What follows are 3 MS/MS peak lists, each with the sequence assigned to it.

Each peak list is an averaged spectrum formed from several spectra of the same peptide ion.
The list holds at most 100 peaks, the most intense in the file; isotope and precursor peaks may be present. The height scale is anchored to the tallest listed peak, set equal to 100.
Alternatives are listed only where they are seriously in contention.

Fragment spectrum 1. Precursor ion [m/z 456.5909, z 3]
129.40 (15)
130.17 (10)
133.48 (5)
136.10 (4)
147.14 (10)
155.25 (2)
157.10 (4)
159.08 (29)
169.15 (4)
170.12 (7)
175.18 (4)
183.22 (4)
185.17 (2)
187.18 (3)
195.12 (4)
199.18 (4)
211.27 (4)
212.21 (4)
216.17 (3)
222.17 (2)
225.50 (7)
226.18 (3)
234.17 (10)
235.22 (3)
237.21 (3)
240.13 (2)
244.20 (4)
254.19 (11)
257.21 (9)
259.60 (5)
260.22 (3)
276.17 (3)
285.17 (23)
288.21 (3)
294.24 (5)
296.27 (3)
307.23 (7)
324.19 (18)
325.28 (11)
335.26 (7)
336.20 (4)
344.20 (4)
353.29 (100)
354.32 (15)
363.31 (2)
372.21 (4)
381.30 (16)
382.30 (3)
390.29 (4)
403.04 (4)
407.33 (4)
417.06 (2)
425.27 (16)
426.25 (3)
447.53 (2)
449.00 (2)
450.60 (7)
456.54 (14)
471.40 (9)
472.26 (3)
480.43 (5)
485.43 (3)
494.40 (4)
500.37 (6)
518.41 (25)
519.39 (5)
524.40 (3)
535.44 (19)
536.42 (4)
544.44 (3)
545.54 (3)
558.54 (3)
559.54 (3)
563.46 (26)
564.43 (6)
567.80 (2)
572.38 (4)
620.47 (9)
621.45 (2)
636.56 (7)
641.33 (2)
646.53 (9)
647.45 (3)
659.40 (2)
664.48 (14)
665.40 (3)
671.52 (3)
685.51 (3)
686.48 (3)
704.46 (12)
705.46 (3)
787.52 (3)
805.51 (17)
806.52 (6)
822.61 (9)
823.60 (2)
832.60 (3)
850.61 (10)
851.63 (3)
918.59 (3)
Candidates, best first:
- RPVPLTWHFSK, 99%
Modified residues: none
Backbone bonds with an ion: 9 of 10
Identified fragments: 147.14 y1, 234.17 y2, 381.30 y3, 518.41 y4, 704.46 y5, 805.51 y6, 918.59 y7, 254.19 b2, 353.29 b3, 563.46 b5, 664.48 b6, 850.61 b7, 216.17 y2-H2O, 363.31 y3-H2O, 335.26 b3-H2O, 646.53 b6-H2O, 159.08 imm W, 354.32 b3 13C, 382.30 y3 13C, 519.39 y4 13C, 564.43 b5 13C, 665.40 b6 13C, 705.46 y5 13C, 806.52 y6 13C, 851.63 b7 13C

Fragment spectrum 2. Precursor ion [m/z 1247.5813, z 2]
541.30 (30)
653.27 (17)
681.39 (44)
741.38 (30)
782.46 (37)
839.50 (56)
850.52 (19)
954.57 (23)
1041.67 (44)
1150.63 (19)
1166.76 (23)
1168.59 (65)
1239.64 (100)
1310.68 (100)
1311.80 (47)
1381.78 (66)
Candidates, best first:
- TEEAQQAGLNAAAAQSNGTGYQASR, 90%
Modified residues: none
Backbone bonds with an ion: 7 of 24
Identified fragments: 681.39 y6, 782.46 y7, 839.50 y8, 1168.59 y11, 1239.64 y12, 1310.68 y13, 1381.78 y14, 1150.63 y11-H2O, 541.30 b5-H2O, 741.38 b7-NH3, 1166.76 b12-H2O, 1311.80 y13 13C

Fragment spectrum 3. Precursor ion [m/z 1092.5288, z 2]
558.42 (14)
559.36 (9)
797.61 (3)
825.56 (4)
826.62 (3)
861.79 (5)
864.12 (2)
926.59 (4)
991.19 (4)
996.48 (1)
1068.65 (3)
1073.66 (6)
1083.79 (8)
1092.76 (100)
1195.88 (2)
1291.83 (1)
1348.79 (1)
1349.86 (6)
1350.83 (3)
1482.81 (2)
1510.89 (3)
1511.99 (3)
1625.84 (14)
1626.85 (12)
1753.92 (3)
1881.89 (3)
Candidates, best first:
- SSNIRPGLTFGC[Carbamidomethyl]GYDQQVGK, 90%
Modified residues: carbamidomethylation on C12
Backbone bonds with an ion: 9 of 19
Identified fragments: 1626.85 y15, 558.42 b5, 825.56 b8, 926.59 b9, 1073.66 b10, 1510.89 b14, 1625.84 b15, 1753.92 b16, 1881.89 b17, 991.19 b18++, 996.48 y18-H2O++, 797.61 a8, 1482.81 a14, 1083.79 prec-H2O++, 1511.99 b14 13C

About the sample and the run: The sample analysed here came from Zea mays. The method of fragmentation was HCD. Fragment tolerance: 0.5 m/z.